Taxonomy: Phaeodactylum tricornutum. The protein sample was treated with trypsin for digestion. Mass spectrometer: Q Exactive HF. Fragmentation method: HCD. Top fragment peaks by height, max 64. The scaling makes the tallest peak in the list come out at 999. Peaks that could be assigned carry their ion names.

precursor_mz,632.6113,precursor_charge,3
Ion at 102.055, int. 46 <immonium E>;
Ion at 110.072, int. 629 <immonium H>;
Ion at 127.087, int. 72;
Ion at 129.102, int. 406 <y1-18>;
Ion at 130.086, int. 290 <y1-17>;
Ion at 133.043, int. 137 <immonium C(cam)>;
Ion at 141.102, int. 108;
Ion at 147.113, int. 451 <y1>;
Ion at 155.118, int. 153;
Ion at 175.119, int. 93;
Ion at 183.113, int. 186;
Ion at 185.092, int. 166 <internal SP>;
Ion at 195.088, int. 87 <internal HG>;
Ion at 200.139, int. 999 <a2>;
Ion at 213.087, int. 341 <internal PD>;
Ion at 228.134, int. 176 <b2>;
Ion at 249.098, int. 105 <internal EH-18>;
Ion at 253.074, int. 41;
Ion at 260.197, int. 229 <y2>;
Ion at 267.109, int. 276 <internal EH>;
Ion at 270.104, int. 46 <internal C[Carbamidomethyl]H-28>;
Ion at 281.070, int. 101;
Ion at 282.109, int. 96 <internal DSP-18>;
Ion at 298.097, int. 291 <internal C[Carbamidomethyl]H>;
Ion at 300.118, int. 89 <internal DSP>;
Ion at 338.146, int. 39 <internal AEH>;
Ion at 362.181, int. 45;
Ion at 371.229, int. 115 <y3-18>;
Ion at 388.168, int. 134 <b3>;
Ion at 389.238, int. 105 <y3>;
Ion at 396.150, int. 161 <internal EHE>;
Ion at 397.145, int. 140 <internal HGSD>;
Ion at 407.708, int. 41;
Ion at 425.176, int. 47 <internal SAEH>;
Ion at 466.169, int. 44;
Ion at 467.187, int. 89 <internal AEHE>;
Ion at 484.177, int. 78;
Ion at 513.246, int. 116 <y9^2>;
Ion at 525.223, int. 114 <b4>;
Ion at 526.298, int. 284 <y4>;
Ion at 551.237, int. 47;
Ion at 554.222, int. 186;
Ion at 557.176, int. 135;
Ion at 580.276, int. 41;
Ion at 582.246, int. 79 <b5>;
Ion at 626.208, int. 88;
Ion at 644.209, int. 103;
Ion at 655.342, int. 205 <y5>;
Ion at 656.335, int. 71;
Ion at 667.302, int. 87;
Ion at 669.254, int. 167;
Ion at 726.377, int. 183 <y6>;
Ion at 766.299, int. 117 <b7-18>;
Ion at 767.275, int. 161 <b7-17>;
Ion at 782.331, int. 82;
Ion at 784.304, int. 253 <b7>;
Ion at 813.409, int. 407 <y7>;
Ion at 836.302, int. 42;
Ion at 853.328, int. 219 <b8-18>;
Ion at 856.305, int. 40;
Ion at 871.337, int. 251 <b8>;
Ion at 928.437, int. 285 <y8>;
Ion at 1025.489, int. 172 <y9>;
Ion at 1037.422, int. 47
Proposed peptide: NIC[Carbamidomethyl]HGSDSPDSAEHELK, almost certain
Elemental formula: C76H118N24O31S; Calculated monoisotopic mass: 1894.8116 Da; Mass error: +0.3 ppm; Share of listed intensity explained: 80%; Backbone bonds with an ion: 14 of 16; Source protein: Nucleoside diphosphate kinase (PTTT1_LOCUS5906, A0A8J9X075); Residues: 157-173; Protein's organism: Phaeodactylum tricornutum; Residues the ladder does not order: N1-I2, S6-D7